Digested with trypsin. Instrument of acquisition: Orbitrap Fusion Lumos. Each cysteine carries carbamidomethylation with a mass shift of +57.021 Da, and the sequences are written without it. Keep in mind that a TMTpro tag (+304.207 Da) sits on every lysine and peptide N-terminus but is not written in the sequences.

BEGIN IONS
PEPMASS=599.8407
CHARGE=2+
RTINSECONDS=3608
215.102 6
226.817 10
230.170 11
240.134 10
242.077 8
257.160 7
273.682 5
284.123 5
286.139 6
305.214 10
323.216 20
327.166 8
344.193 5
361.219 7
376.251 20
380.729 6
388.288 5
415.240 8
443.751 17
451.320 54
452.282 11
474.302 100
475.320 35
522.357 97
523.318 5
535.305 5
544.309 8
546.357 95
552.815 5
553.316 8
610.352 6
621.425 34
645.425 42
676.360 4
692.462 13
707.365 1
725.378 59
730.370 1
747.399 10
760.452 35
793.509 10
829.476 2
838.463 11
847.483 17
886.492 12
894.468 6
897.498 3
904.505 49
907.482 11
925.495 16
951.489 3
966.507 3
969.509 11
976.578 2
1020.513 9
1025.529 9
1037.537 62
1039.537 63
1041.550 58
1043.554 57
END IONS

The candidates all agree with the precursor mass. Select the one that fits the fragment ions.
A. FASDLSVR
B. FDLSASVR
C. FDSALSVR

A; FASDLSVR. Counting the matched b and y ions gives 10 for A, 5 for B and 7 for C.

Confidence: 99%
Marked peaks: 257.160 = y2-NH3 | 305.214 = cleaved tag | 344.193 = y3-NH3 | 361.219 = y3 | 452.282 = b1 | 474.302 = y4 | 523.318 = b2 | 610.352 = b3 | 676.360 = y6 | 707.365 = b4-H2O | 725.378 = b4 | 730.370 = y7-NH3 | 747.399 = y7 | 838.463 = b5 | 897.498 = a6 | 907.482 = b6-H2O | 925.495 = b6